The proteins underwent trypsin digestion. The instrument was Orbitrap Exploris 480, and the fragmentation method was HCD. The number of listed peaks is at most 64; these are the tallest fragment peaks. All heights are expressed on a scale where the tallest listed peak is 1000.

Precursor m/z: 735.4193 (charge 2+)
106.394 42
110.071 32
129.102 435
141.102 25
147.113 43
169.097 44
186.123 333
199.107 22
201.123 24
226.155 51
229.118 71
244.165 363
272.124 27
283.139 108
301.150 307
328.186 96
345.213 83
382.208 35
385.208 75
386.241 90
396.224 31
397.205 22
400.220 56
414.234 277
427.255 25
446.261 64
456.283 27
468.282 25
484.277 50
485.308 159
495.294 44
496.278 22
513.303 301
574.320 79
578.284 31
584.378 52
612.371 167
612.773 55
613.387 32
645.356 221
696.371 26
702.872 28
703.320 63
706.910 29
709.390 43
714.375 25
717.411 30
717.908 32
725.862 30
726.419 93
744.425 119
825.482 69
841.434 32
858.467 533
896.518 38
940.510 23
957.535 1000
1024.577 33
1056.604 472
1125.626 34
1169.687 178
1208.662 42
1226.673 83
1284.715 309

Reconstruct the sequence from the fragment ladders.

Charge 2+ and m/z 735.4193 put the neutral mass of the precursor at 1468.824 Da.

y series, reading in from the C-terminus, initial value water plus a proton (19.018):
y1 147.113: +128.095 = K
y2 244.165: +97.052 = P
y3 345.213: +101.048 = T
y4 446.261: +101.048 = T
y5 574.320: +128.059 = Q
y6 645.356: +71.036 = A
y7 744.425: +99.069 = V
y8 858.467: +114.042 = N
y9 957.535: +99.068 = V
y10 1056.604: +99.069 = V
y11 1169.687: +113.083 = L/I
y12 1284.715: +115.028 = D
Final y -> MH+: 185.12 = a mass that would fit G + K

For the b series, read from the N-terminus and start from a proton (1.007):
b2 186.123: +185.116 = a mass that would fit G + K
b3 301.150: +115.027 = D
b4 414.234: +113.084 = L/I
b5 513.303: +99.069 = V
b6 612.371: +99.068 = V
b7 726.419: +114.048 = N
b8 825.482: +99.063 = V
b9 896.518: +71.036 = A
b10 1024.577: +128.059 = Q
b11 1125.626: +101.049 = T
b12 1226.673: +101.047 = T
Last b -> MH+ - H2O (whole peptide): 225.15 = a mass that would fit K + P

These steps get as far as <185.116>DLVVNVAQTTPK, leaving the gaps open. I and L are not distinguished.

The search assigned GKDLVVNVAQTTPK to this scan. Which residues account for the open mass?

The gap of 185.116 is GK, calculated 185.116.
Total: 1468.825 Da calculated, 1468.824 Da from the precursor.

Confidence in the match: near certain
Peak identities:
| m/z | ion |
|---|---|
| 957.535 | y9 |
| 858.467 | y8 |
| 1056.604 | y10 |
| 129.102 | y1-H2O |
| 244.165 | y2 |
| 186.123 | b2 |
| 1284.715 | y12 |
| 301.150 | b3 |
| 513.303 | b5 |
| 414.234 | b4 |
| 645.356 | y6 |
| 1169.687 | y11 |
| 612.371 | b6 |
| 485.308 | a5 |
| 744.425 | y7 |
| 283.139 | b3-H2O |
| 328.186 | y3-NH3 |
| 726.419 | b7 |
| 386.241 | a4 |
| 345.213 | y3 |
| 1226.673 | b12 |
| 574.320 | y5 |
| 229.118 | DL internal |
| 825.482 | b8 |
| 446.261 | y4 |
| 400.220 | VAQT internal |
| 584.378 | a6 |
| 226.155 | y2-H2O |
| 169.097 | b2-NH3 |
| 495.294 | b5-H2O |
| 147.113 | y1 |
| 709.390 | b7-NH3 |
| 1208.662 | b12-H2O |
| 896.518 | b9 |
| 1125.626 | b11 |
| 1024.577 | b10 |
| 841.434 | y8-NH3 |
| 396.224 | b4-H2O |
| 706.910 | y13^2 |
| 456.283 | KDLV internal |
| 427.255 | DLVV internal |
| 201.123 | DL-CO internal |
| 940.510 | y9-NH3 |
| 199.107 | TP internal |
| 496.278 | b5-NH3 |
| 397.205 | b4-NH3 |